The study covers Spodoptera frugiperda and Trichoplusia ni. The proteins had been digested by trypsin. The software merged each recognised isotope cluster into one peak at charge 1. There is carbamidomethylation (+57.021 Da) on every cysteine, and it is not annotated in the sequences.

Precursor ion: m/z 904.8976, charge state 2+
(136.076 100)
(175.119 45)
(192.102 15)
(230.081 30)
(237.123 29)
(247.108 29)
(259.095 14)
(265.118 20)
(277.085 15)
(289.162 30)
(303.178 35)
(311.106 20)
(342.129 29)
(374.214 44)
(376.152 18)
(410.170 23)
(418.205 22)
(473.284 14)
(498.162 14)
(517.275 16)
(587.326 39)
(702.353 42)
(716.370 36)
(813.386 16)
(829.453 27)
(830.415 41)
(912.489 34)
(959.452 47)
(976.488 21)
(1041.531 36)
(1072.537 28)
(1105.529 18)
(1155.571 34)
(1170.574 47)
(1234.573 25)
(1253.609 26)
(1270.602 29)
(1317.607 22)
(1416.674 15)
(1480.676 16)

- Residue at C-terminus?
  Arginine (R)

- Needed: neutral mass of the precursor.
  1807.781 Da, from (m/z − 1.00728) × 2.

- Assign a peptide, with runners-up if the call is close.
  YTYM[Oxidation]EEM[Oxidation]LENVAGAR (prob. 0.99)

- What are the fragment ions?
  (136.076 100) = Imm-Y
(175.119 45) = y1
(192.102 15) = unassigned
(230.081 30) = unassigned
(237.123 29) = a2
(247.108 29) = b2-18
(259.095 14) = int(EE)
(265.118 20) = b2
(277.085 15) = int(M[Oxidation]E)
(289.162 30) = unassigned
(303.178 35) = y3
(311.106 20) = int(YM[Oxidation])
(342.129 29) = unassigned
(374.214 44) = y4
(376.152 18) = unassigned
(410.170 23) = b3-18
(418.205 22) = unassigned
(473.284 14) = y5
(498.162 14) = unassigned
(517.275 16) = unassigned
(587.326 39) = y6
(702.353 42) = unassigned
(716.370 36) = y7
(813.386 16) = unassigned
(829.453 27) = y8
(830.415 41) = unassigned
(912.489 34) = y9-64
(959.452 47) = unassigned
(976.488 21) = y9
(1041.531 36) = y10-64
(1072.537 28) = unassigned
(1105.529 18) = y10
(1155.571 34) = unassigned
(1170.574 47) = y11-64
(1234.573 25) = y11
(1253.609 26) = unassigned
(1270.602 29) = unassigned
(1317.607 22) = y12-64
(1416.674 15) = unassigned
(1480.676 16) = y13-64

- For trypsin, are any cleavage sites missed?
  No missed cleavages.

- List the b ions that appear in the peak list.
  b2.

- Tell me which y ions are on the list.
  y1, y3, y4, y5, y6, y7, y8, y9, y10 and y11.